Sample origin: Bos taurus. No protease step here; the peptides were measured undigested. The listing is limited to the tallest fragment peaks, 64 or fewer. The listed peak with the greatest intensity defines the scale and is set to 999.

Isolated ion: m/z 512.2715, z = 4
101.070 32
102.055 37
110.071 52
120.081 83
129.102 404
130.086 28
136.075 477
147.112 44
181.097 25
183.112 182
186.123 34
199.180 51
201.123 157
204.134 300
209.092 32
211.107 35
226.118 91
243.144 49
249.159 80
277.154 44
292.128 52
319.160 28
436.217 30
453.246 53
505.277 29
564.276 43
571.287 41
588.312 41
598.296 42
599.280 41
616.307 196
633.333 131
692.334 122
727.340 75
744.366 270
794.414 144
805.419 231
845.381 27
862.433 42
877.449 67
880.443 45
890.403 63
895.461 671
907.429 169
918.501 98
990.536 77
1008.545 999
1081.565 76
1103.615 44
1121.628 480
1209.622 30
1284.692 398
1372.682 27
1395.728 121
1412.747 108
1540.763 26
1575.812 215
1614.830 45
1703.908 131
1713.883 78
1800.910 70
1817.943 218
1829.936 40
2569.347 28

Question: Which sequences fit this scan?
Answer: EVNKYQYLLTGRVYDGK
Confidence: almost certain, 99%
Alternative assignments: n/a

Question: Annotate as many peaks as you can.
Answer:
  101.070 imm. Q
  102.055 a1
  129.102 y1-H2O
  130.086 y1-NH3
  136.075 imm. Y
  147.112 y1
  186.123 y2-H2O
  201.123 a2
  204.134 y2
  211.107 b2-H2O
  243.144 int. NK
  249.159 int. YL-CO
  277.154 int. YL
  292.128 int. YQ
  319.160 y3
  453.246 b4-H2O
  505.277 int. VNKY
  616.307 b5-H2O
  744.366 b6-H2O
  794.414 y7
  877.449 y8-H2O
  895.461 y8
  907.429 b7-H2O
  990.536 y9-H2O
  1008.545 y9
  1103.615 y10-H2O
  1121.628 y10
  1284.692 y11
  1395.728 y12-NH3
  1412.747 y12
  1575.812 y13
  1703.908 y14
  1800.910 y15-NH3
  1817.943 y15

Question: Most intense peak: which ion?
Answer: Ion: y9. m/z: 1008.545. Corresponds to the last 9 residues (LTGRVYDGK), charge 1+.

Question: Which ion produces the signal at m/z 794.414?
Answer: That peak, m/z 794.414, is y7: the last 7 residues (GRVYDGK), charge 1+.

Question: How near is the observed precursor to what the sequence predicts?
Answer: Error in ppm: -0.6 (calculated m/z 512.2718).

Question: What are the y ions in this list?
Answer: y1, y2, y3, y7, y8, y9, y10, y11, y12, y13, y14 and y15.